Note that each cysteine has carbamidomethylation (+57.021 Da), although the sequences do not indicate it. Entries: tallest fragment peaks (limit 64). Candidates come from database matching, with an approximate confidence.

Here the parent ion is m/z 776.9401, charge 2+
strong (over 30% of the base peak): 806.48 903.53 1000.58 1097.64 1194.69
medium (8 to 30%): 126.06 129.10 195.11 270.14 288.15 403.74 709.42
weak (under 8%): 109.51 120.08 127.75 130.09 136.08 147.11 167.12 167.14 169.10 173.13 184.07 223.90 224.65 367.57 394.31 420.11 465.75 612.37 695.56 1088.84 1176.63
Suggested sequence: SSIAPPPPPPPPVTAK 0.99
PTMs: none
Theoretical neutral mass: 1551.8661 Da
Precursor error: -0.3 ppm
Intensity explained: 82%
Cleavages seen: 8 of 15
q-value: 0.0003
Residues the ladder does not order: S1-I3, P11-A15
Ion assignments: y1 at 147.11 | y6 at 612.37 | y8 at 806.48 | y8++ at 403.74 | y9 at 903.53 | y10 at 1000.58 | y11 at 1097.64 | y12 at 1194.69 | b3 at 288.15 | y1-H2O at 129.10 | y1-NH3 at 130.09 | b3-H2O at 270.14 | PP-CO internal at 167.12 | AP internal at 169.10 | PP internal at 195.11

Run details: The material is from Arabidopsis thaliana. Aerial tissues of two-week-old seedlings crosslinked with 1% formaldehyde, lysed in RIPA buffer, anti-GFP magnetic bead immunoprecipitation, Laemmli elution; shotgun LC-MS/MS on Q Exactive with HCD. Protease for the digest: trypsin. Instrument: Q Exactive. Multiply charged fragments may be listed at their singly charged m/z, since the data were charge-deconvoluted.